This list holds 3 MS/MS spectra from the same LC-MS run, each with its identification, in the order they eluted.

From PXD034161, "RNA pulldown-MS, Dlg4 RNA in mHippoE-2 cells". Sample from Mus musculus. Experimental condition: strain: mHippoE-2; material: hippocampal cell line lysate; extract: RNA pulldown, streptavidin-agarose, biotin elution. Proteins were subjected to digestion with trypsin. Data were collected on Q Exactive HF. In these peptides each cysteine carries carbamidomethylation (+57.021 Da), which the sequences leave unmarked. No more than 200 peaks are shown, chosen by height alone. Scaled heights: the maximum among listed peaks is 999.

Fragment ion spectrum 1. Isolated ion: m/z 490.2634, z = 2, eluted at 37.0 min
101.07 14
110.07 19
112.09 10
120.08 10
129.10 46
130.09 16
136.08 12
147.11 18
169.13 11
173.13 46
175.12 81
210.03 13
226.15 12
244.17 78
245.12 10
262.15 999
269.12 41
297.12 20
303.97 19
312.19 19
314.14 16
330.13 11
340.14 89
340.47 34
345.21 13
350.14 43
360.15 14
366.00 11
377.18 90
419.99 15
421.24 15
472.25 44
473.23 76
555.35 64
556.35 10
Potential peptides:
1. (pyro)-QGGAQPLTPK, 0.90
Precursor error: -1.2 ppm
Bonds covered: 5 of 9
Observed mass: 978.512 Da
Fragment ions: 147.11 y1 +K | 244.17 y2 +P | 345.21 y3 +T | 555.35 y5 +PL | 297.12 b4 | 129.10 y1-H2O | 130.09 y1-NH3 | 226.15 y2-H2O | 269.12 a4 | 101.07 Imm-Q | 556.35 y5 iso1

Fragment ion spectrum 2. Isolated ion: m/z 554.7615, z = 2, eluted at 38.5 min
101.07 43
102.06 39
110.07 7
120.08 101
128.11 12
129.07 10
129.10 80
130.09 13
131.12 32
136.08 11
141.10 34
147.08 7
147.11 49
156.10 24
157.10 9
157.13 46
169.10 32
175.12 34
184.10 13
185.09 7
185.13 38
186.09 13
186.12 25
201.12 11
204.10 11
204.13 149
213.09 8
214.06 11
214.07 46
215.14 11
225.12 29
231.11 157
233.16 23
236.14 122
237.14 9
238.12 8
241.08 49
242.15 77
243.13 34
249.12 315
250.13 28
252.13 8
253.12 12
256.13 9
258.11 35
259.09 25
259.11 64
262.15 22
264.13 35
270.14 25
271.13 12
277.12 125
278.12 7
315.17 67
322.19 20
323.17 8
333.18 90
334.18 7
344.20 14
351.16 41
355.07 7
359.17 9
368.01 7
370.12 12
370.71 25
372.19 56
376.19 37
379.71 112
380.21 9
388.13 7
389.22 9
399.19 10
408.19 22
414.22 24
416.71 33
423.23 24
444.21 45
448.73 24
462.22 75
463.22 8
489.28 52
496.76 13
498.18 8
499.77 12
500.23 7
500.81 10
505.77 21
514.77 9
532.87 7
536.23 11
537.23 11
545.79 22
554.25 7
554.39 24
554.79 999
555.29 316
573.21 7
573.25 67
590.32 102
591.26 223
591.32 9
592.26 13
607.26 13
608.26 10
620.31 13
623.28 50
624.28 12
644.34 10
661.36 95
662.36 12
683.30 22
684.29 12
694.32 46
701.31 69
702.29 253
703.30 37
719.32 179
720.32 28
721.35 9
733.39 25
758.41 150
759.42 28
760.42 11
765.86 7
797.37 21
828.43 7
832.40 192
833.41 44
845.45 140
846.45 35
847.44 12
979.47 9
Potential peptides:
1. EFLQEEEGK, 0.99
Precursor error: +0.0 ppm
Bonds covered: 8 of 8
Observed mass: 1107.508 Da
Fragment ions: 147.11 y1 +K | 204.13 y2 +G | 333.18 y3 +E | 462.22 y4 +E | 591.26 y5 +E | 719.32 y6 +Q | 832.40 y7 +L | 416.71 y7++ | 979.47 y8 +F | 277.12 b2 +EF | 129.10 y1-H2O | 130.09 y1-NH3 | 186.12 y2-H2O | 315.17 y3-H2O | 444.21 y4-H2O | 573.25 y5-H2O | 701.31 y6-H2O | 702.29 y6-NH3 | 351.16 y6-H2O++ | 408.19 y7-NH3++ | 259.11 b2-H2O | 372.19 b3-H2O | 102.06 a1 | 249.12 a2 | 241.08 int(EE-H2O) | 242.15 int(LQ) | 258.11 int(QE) | 259.09 int(EE) | 370.12 int(EEE-H2O) | 388.13 int(EEE) | 389.22 int(FLQ) | 500.23 int(LQEE) | 101.07 Imm-Q | 120.08 Imm-F | 250.13 a2 iso1 | 278.12 b2 iso1 | 334.18 y3 iso1 | 463.22 y4 iso1 | 592.26 y5 iso1 | 703.30 y6-NH3 iso1 | 720.32 y6 iso1 | 833.41 y7 iso1

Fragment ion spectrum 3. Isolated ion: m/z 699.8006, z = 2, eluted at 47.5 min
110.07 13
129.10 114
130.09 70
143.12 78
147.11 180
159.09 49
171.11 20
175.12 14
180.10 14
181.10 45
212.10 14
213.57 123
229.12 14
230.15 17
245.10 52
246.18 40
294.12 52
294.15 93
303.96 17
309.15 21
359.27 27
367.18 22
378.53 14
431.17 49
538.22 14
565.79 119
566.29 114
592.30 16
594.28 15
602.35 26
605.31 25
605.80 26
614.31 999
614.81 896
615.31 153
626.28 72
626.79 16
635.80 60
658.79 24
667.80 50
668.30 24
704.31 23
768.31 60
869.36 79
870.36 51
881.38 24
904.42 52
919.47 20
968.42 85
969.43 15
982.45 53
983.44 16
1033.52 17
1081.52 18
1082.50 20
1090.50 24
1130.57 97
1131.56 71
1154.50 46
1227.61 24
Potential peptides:
1. M(ox)PWSITEEDM(ox)K, 0.99
Precursor error: +1.7 ppm
Bonds covered: 8 of 10
Observed mass: 1397.587 Da
Fragment ions: 147.11 y1 +K | 294.15 y2 +M(ox) | 538.22 y4 +ED | 768.31 y6 +TE | 881.38 y7 +I | 968.42 y8 +S | 1154.50 y9 +W | 626.28 y10++ +P | 245.10 b2 +M(ox)P | 431.17 b3 +W | 129.10 y1-H2O | 130.09 y1-NH3 | 230.15 y2-CH4SO | 704.31 y6-CH4SO | 904.42 y8-CH4SO | 1090.50 y9-CH4SO | 594.28 y10-CH4SO++ | 181.10 b2-CH4SO | 367.18 b3-CH4SO | 667.80 precursor-CH4SO++ | 159.09 Imm-W | 668.30 precursor-CH4SO++ iso1 | 969.43 y8 iso1
Likely also present: GLPPNTTDQDLVK, 2+, precursor 699.37. Ions: 171.11 b2 | 246.18 y2 | 359.27 y3 | 602.35 y5 | 919.47 y8 | 1033.52 y9 | 1130.57 y10 | 1227.61 y11